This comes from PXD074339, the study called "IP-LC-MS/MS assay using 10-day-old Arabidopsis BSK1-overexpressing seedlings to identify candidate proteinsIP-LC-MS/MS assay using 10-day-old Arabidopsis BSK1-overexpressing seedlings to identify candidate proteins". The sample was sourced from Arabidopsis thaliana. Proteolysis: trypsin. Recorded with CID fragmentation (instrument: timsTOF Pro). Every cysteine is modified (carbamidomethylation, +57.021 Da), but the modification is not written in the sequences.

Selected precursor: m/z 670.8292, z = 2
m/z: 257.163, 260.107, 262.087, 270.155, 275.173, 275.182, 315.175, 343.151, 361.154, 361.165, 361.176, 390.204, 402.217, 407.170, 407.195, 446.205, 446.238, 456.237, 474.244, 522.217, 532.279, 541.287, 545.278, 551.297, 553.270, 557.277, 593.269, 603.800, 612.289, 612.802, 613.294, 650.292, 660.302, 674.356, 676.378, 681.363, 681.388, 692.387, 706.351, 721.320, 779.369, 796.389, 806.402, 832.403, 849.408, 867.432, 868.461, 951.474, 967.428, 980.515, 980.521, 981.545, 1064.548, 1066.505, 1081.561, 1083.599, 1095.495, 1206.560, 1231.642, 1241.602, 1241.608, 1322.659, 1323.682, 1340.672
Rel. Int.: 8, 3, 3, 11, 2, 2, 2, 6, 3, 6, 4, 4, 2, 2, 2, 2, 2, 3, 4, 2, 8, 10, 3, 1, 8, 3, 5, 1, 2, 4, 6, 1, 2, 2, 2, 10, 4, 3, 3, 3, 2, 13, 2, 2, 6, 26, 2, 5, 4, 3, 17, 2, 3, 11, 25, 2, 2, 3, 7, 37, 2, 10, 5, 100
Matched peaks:
275.173 → y2
390.204 → y3
553.270 → y4
681.363 → y5
796.389 → y6
867.432 → y7
980.515 → y8
1081.561 → y9
541.287 → y9^2
1241.602 → y10
260.107 → b2
361.154 → b3
474.244 → b4
545.278 → b5
660.302 → b6
951.474 → b8
1066.505 → b9
257.163 → y2-H2O
779.369 → y6-NH3
849.408 → y7-H2O
1064.548 → y9-NH3
532.279 → y9-H2O^2
612.289 → y10-H2O^2
343.151 → b3-H2O
456.237 → b4-H2O
1340.672 → prec
262.087 → internal CT
407.195 → internal DKY
Peptide call: VCTLADKYDQK
Confidence: 99%
Runners-up: nothing close
Modified residues: only the fixed ones | Theoretical neutral mass: 1339.6442 Da | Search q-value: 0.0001 | Order not fixed by the main ion series: Q10-K11